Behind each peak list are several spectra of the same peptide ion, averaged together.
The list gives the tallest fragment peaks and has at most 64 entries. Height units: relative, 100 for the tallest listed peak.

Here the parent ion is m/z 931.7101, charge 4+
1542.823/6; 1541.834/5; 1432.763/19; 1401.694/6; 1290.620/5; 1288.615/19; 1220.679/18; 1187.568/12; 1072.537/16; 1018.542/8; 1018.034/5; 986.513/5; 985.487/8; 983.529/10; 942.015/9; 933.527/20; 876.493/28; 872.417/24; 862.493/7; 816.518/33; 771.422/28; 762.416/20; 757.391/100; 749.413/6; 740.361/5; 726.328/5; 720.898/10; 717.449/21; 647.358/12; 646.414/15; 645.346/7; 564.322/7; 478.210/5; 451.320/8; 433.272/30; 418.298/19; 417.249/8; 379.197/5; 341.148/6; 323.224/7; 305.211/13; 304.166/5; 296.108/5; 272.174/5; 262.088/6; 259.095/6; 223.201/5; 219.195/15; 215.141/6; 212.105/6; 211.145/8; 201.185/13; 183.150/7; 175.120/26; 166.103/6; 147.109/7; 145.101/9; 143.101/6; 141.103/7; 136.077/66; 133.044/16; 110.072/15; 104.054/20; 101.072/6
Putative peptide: (+304.21)-ILDAVPAGHDFTPLM(+15.99)TC(+57.02)YLTDSLDPNELER [0.99]
Share of listed intensity explained: 69%; Bonds covered: 17 of 29; Residues whose order the peaks leave open: L2-D3, P6-D10, P13-L14, M15-Y18, S22-L23, P25-E27
Identified fragments:
ion	m/z
Imm-M	104.054
Imm-H	110.072
Imm-C(cam)	133.044
Imm-Y	136.077
y1	175.120
internal PL-CO	183.150
internal PL	211.145
internal PN	212.105
internal LT	215.141
internal TC(+57.02)	262.088
y2	304.166
whole tag	305.211
internal PNE	341.148
y6^2	379.197
y3	417.249
b1	418.298
internal PAGHD	478.210
b3	646.414
b10^2	647.358
b4	717.449
b11^2	720.898
y6-NH3	740.361
y6	757.391
b12-H2O^2	762.416
b12^2	771.422
b5	816.518
y7	872.417
b14^2	876.493
y9	1072.537
y10	1187.568
y11	1288.615
y12	1401.694
b12	1541.834
b12 13C	1542.823

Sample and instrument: Derived from Escherichia coli. The technique used to fragment the peptides was HCD.